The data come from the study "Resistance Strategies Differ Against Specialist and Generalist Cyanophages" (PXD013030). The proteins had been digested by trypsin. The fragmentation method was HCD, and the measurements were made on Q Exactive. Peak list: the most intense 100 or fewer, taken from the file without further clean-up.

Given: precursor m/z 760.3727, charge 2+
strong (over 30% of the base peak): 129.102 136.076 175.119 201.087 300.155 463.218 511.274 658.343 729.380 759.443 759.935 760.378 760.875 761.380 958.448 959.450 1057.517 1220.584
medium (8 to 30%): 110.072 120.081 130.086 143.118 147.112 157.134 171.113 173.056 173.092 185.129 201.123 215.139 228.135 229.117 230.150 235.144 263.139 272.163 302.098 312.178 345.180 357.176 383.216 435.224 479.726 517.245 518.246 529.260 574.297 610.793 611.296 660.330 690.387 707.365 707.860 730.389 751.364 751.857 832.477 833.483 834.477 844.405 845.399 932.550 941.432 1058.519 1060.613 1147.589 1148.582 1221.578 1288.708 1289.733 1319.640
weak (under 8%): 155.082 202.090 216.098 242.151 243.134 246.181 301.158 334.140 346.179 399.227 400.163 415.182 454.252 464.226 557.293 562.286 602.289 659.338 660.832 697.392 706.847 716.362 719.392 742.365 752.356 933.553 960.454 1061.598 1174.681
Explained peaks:
y1 175.119
y2 312.178
y3 383.216
y4 454.252
y5 511.274
y6 658.343
y7 729.380
y8 844.405
y9 958.448
y9++ 479.726
y10 1057.517
y10++ 529.260
y11 1220.584
y11++ 610.793
y12 1319.640
y12++ 660.330
b2 201.087
b3 300.155
b4 463.218
b5 562.286
a2 173.092
a3 272.163
a4 435.224
precursor-H2O++ 751.364
precursor-NH3++ 751.857
precursor++ 760.378
int(EV-CO) 201.123
int(EV) 229.117
int(VY-CO) 235.144
int(VY) 263.139
int(DAF) 334.140
immonium H 110.072
immonium F 120.081
immonium Y 136.076
b2 isotope 202.090
b3 isotope 301.158
b4 isotope 464.226
y11++ isotope 611.296
y6 isotope 659.338
y12++ isotope 660.832
y7 isotope 730.389
precursor-NH3++ isotope 752.356
precursor++ isotope 760.875
precursor++ 2nd isotope 761.380
y8 isotope 845.399
y9 isotope 959.450
y9 2nd isotope 960.454
y10 isotope 1058.519
y11 isotope 1221.578
Plausible peptides:
* AEVYVNDAFGAAHR, strong
Monoisotopic mass: 1518.7215 Da
Share of listed intensity explained: 65%
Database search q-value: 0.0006
Neutral mass: 1518.731 Da
Termini: one end was not made by the enzyme
Stretches of unproven order: A1-E2